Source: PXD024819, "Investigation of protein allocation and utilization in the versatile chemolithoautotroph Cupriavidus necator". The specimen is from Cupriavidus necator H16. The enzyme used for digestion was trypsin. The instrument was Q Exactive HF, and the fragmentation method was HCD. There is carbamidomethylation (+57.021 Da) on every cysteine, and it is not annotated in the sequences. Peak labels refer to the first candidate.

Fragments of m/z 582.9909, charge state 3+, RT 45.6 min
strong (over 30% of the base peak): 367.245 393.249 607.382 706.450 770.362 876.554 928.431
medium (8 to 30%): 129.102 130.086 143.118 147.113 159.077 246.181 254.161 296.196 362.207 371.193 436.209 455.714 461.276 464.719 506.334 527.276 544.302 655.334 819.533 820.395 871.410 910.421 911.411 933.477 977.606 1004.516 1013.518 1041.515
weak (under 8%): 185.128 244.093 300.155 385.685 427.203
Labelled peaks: {"147.113": "y(1)", "246.181": "y(2)", "393.249": "y(3)", "506.334": "y(4)", "607.382": "y(5)", "706.450": "y(6)", "819.533": "y(7)", "876.554": "y(8)", "977.606": "y(9)", "254.161": "b(2)", "367.245": "b(3)", "527.276": "b(4)", "655.334": "b(5)", "770.362": "b(6)", "385.685": "b(6)(2+)", "871.410": "b(7)", "436.209": "b(7)(2+)", "928.431": "b(8)", "464.719": "b(8)(2+)", "1041.515": "b(9)", "129.102": "y(1)-18", "130.086": "y(1)-17", "427.203": "b(7)-18(2+)", "910.421": "b(8)-18", "911.411": "b(8)-17", "455.714": "b(8)-18(2+)", "1013.518": "a(9)", "159.077": "int(TG)", "244.093": "int(QD)", "362.207": "int(TIF)", "461.276": "int(VTIF)"}
Proposed sequence: RPICQDTGIVTIFVK
Confidence: confident
Modifications: only the fixed ones; Calculated monoisotopic mass: 1745.9498 Da; Intensity explained: 88%; Source protein: Fumarate hydratase class I (fumA, Q0K8Q6); Protein positions: 63-77; Stretches of unproven order: R1-P2